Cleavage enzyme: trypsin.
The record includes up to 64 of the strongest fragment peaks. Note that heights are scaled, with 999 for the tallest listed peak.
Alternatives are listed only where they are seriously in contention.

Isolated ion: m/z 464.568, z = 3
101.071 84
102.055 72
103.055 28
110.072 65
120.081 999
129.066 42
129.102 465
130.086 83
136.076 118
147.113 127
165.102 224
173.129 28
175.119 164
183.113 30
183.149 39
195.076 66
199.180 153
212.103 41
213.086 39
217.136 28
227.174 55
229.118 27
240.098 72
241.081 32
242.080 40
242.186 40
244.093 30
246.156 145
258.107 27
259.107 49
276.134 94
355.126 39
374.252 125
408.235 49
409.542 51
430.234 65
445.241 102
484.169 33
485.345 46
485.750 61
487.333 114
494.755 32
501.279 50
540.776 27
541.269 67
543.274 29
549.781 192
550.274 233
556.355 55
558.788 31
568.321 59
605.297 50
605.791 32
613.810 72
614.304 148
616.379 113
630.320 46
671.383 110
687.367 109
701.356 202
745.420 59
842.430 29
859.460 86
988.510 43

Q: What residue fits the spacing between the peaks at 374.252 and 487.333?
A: The spacing comes out at 113.081. That corresponds to leucine or isoleucine (L/I), residue mass 113.084.

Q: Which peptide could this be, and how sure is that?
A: FQQENEELKAR, 0.99

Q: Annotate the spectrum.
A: 175.12 [y1], 246.16 [y2], 374.25 [y3], 487.33 [y4], 616.38 [y5], 745.42 [y6], 859.46 [y7], 430.23 [y7²⁺], 988.51 [y8], 494.76 [y8²⁺], 558.79 [y9²⁺], 276.13 [b2], 842.43 [y7-NH3], 485.75 [y8-H2O²⁺], 549.78 [y9-H2O²⁺], 550.27 [y9-NH3²⁺], 613.81 [y10-H2O²⁺], 614.30 [y10-NH3²⁺], 259.11 [b2-NH3], 240.10 [internal QE-H2O], 242.19 [internal LK], 244.09 [internal EN], 258.11 [internal QE], 101.07 [immonium Q], 102.06 [immonium E], 120.08 [immonium F]

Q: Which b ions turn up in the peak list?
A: b2.

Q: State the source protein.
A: Microtubule-associated tumor suppressor 1 homolog (Mtus1, Q5HZI1), residues 1121 to 1131.

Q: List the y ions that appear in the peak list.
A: y1, y2, y3, y4, y5, y6, y7, y8 and y9.